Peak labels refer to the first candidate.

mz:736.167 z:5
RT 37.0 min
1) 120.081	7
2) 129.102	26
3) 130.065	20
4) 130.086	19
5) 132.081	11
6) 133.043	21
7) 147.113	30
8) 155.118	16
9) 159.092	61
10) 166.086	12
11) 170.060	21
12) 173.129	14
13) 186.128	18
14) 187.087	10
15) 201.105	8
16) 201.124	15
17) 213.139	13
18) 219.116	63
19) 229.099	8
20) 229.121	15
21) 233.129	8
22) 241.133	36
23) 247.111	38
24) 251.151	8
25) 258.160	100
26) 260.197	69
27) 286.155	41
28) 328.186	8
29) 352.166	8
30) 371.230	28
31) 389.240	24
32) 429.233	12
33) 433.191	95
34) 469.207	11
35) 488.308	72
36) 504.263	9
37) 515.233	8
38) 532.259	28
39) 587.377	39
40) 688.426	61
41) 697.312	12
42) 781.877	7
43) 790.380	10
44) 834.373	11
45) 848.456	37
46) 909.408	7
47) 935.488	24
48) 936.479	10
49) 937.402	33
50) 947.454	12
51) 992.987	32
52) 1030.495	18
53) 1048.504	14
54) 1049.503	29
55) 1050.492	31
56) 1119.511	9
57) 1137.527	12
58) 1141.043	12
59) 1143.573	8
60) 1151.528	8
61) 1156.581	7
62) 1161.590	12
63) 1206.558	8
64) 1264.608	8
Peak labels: y1 (147.113), y2 (260.197), y3 (389.240), y4 (488.308), y5 (587.377), y6 (688.426), y7 (848.456), y8 (935.488), y16^2 (992.987), b2 (286.155), b3 (433.191), b4 (532.259), b13^2 (790.380), y1-H2O (129.102), y1-NH3 (130.086), y3-H2O (371.230), a2 (258.160), a4 (504.263), internal SL-CO (173.129), internal PM-CO (201.105), internal SL (201.124), internal VM[+15.9949]-CO (219.116), internal PM (229.099), internal VM[+15.9949] (247.111), internal LH (251.151), internal VVE (328.186), internal TVVE (429.233), internal PMMSLH (697.312), imm F (120.081), imm C(cam) (133.043), imm W (159.092)
Peptide call: WVM[+15.9949]VPMMSLHHLTIPYFRDEELSC[+57.0215]TVVELK, probability 0.90
Modifications: oxidation on M3 and carbamidomethylation on C24
Calculated mass: 3675.7962 Da
Intensity explained: 69%

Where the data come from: organism=Homo sapiens. Experimental condition: material: serum; clinical group: HLA-conferred type 1 diabetes risk. Proteins were subjected to digestion with trypsin. Measured on Q Exactive HF (HCD).